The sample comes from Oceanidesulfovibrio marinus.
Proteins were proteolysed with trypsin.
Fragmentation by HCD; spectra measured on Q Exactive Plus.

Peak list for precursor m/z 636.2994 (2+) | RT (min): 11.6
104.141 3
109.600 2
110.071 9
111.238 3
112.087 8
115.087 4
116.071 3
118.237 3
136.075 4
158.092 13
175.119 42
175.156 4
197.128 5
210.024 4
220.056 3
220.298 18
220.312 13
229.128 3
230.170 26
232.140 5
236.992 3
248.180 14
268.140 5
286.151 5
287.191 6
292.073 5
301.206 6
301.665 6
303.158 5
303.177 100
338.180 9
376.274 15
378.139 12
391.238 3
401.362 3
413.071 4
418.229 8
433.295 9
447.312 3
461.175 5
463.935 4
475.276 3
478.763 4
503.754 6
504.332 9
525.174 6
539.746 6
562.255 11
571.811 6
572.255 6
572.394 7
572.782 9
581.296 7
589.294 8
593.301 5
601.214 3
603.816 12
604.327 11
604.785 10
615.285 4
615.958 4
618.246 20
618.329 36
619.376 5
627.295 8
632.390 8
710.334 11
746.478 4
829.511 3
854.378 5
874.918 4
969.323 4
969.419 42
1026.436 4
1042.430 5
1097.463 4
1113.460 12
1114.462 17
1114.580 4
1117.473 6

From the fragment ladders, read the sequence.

Precursor (2+) at m/z 636.2994: neutral mass 1270.584 Da.

Take water plus a proton (19.018) as the start and read the y series from the C-terminus:
y1 175.119: +156.101 = R
y? 303.177: +128.058 = possibly Q, or A + G (order not shown)
y? 562.255: +259.078 = an unresolved gap
Gap between the last y ion and the whole peptide (MH+): 709.34 = an unresolved gap

The b series goes from the N-terminus, and its starting value is a proton (1.007):
b1 287.191: +286.184 = G with the terminal +229.16
b2 418.229: +131.038 = M
b3 581.296: +163.067 = Y
b4 710.334: +129.038 = E
b6 854.378: +144.044 = possibly G + S (order not shown)
b7 969.419: +115.041 = D
b8 1026.436: +57.017 = G
b9 1097.463: +71.027 = A
Last b ion to whole peptide (MH+, less water): 156.12 = R

Together the steps give [TMT6plex]-GMYE[144.044]DGAR, with each open stretch written as its mass.

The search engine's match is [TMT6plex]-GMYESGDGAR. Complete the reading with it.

SG accounts for the 144.044 gap (calc. 144.053).
Peptide mass: 1270.581 Da (calculated).

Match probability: 99%
Peaks accounted for: 112.087 is R-NH3 immonium | 136.075 is Y immonium | 158.092 is y1-NH3 | 175.119 is y1 | 229.128 is y2-NH3 | 230.170 is intact tag | 286.151 is y3-NH3 | 287.191 is b1 | 303.177 is y3 | 418.229 is b2 | 562.255 is y6 | 581.296 is b3 | 627.295 is precursor-H2O++ | 710.334 is b4 | 854.378 is b6 | 969.419 is b7 | 1026.436 is b8 | 1097.463 is b9